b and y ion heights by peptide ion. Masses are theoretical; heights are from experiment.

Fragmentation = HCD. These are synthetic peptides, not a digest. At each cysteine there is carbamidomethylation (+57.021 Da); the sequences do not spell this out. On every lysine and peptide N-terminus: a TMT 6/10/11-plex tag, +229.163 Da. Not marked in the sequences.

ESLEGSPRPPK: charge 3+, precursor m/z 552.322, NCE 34
Peak: 237.168 / 3 [y(2)++]
Peak: 285.694 / 41 [y(3)++]
Peak: 359.213 / 17 [b(1)]
Peak: 376.276 / 33 [y(1)]
Peak: 412.271 / 12 [y(5)++]
Peak: 446.245 / 9 [b(2)]
Peak: 455.787 / 2 [y(6)++]
Peak: 473.328 / 25 [y(2)]
Peak: 484.298 / 100 [y(7)++]
Peak: 543.293 / 73 [b(8)++]
Peak: 548.819 / 6 [y(8)++]
Peak: 559.329 / 15 [b(3)]
Peak: 570.381 / 84 [y(3)]
Peak: 648.877 / 19 [y(10)++]
Peak: 688.371 / 37 [b(4)]
Peak: 745.393 / 11 [b(5)]
Peak: 832.425 / 21 [b(6)]

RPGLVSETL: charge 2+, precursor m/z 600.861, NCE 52
Peak: 132.102 / 100 [y(1)]
Peak: 233.150 / 62 [y(2)]
Peak: 327.218 / 44 [b(4)++]
Peak: 376.753 / 23 [b(5)++]
Peak: 386.271 / 98 [b(1)]
Peak: 420.269 / 16 [b(6)++]
Peak: 483.324 / 5 [b(2)]
Peak: 484.790 / 7 [b(7)++]
Peak: 540.346 / 38 [b(3)]
Peak: 653.430 / 40 [b(4)]
Peak: 752.498 / 9 [b(5)]
Peak: 839.530 / 4 [b(6)]

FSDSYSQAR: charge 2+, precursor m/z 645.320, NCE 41
Peak: 175.119 / 81 [y(1)]
Peak: 246.156 / 14 [y(2)]
Peak: 374.215 / 8 [y(3)]
Peak: 377.239 / 26 [b(1)]
Peak: 461.247 / 11 [y(4)]
Peak: 464.271 / 14 [b(2)]
Peak: 579.298 / 89 [b(3)]
Peak: 624.310 / 9 [y(5)]
Peak: 666.330 / 76 [b(4)]
Peak: 711.342 / 100 [y(6)]
Peak: 826.369 / 8 [y(7)]
Peak: 829.393 / 35 [b(5)]
Peak: 913.401 / 24 [y(8)]
Peak: 916.425 / 21 [b(6)]
Peak: 1044.484 / 7 [b(7)]

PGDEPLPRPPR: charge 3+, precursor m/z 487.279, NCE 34
Peak: 175.119 / 7 [y(1)]
Peak: 311.693 / 6 [y(5)++]
Peak: 368.235 / 1 [y(6)++]
Peak: 369.224 / 7 [y(3)]
Peak: 416.761 / 100 [y(7)++]
Peak: 499.271 / 47 [b(3)]
Peak: 546.306 / 4 [b(8)++]
Peak: 567.307 / 2 [y(10)++]
Peak: 622.378 / 5 [y(5)]
Peak: 628.314 / 43 [b(4)]
Peak: 838.451 / 2 [b(6)]

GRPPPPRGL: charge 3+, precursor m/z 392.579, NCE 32
Peak: 132.102 / 13 [y(1)]
Peak: 189.123 / 12 [y(2)]
Peak: 222.150 / 100 [b(2)++]
Peak: 270.169 / 9 [y(5)++]
Peak: 270.676 / 19 [b(3)++]
Peak: 287.192 / 7 [b(1)]
Peak: 318.695 / 31 [y(6)++]
Peak: 319.203 / 43 [b(4)++]
Peak: 367.221 / 31 [y(7)++]
Peak: 367.729 / 23 [b(5)++]
Peak: 416.256 / 8 [b(6)++]
Peak: 442.277 / 47 [y(4)]
Peak: 443.293 / 25 [b(2)]
Peak: 539.330 / 91 [y(5)]
Peak: 540.346 / 22 [b(3)]
Peak: 636.383 / 47 [y(6)]
Peak: 733.436 / 67 [y(7)]
Peak: 734.451 / 20 [b(5)]

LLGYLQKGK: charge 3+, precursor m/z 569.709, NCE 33
Peak: 343.254 / 48 [b(1)]
Peak: 376.276 / 52 [y(1)]
Peak: 395.781 / 23 [y(3)++]
Peak: 433.297 / 28 [y(2)]
Peak: 456.338 / 26 [b(2)]
Peak: 459.810 / 19 [y(4)++]
Peak: 513.360 / 13 [b(3)]
Peak: 516.352 / 22 [y(5)++]
Peak: 597.884 / 13 [y(6)++]
Peak: 626.395 / 83 [y(7)++]
Peak: 637.915 / 22 [b(7)++]
Peak: 666.426 / 12 [b(8)++]
Peak: 676.423 / 24 [b(4)]
Peak: 682.937 / 100 [y(8)++]
Peak: 789.507 / 18 [b(5)]
Peak: 917.566 / 7 [b(6)]
Peak: 1031.698 / 9 [y(5)]